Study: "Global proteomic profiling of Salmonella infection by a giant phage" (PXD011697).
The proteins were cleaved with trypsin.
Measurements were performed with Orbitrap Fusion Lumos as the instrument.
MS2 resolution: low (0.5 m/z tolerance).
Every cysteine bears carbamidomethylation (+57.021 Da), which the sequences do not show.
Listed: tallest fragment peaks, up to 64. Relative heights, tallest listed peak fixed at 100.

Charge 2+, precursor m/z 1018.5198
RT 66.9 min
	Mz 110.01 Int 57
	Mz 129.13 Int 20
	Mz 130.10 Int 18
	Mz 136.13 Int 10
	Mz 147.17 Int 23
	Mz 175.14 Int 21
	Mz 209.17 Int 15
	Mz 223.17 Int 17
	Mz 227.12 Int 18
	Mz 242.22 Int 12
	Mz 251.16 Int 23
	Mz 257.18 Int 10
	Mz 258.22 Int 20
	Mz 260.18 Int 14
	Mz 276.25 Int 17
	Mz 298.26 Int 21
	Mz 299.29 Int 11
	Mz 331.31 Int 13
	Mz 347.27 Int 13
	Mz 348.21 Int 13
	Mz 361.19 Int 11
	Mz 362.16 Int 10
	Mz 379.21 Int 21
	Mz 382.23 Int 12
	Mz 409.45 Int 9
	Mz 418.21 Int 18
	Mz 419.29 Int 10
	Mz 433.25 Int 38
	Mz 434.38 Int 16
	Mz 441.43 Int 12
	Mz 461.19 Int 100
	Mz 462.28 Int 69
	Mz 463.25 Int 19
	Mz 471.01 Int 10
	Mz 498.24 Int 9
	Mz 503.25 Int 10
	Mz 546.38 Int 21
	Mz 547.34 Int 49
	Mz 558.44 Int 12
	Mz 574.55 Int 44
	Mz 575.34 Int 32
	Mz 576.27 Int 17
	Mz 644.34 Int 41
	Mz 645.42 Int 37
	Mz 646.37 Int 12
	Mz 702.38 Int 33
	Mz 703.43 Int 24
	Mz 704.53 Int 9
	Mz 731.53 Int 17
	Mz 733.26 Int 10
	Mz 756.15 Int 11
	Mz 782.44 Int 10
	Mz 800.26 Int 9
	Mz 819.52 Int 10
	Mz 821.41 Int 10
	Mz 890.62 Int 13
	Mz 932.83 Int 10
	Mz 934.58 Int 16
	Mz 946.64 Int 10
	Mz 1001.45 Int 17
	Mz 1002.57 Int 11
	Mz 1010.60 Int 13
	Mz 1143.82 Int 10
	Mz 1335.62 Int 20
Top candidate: (-17.03)-QLVHLKPEDVYSPEAAEK, probability 99%
Modified residues: cyclisation to pyroglutamate on the N-terminus
Theoretical neutral mass: 2035.0262 Da
Share of listed intensity explained: 42%
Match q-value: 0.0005
Measured neutral mass: 2035.025 Da
Residues the ladder does not order: Q1-H4, P7-Y11
Ions assigned: [(110.01, "H immonium"), (129.13, "y(1)-H2O"), (136.13, "Y immonium"), (147.17, "y(1)"), (258.22, "y(2)-H2O"), (276.25, "y(2)"), (347.27, "y(3)"), (418.21, "y(4)"), (433.25, "a(4)"), (461.19, "b(4)"), (546.38, "a(5)"), (547.34, "y(5)"), (574.55, "b(5)"), (644.34, "y(6)"), (702.38, "b(6)"), (731.53, "y(7)"), (782.44, "b(7)-NH3")]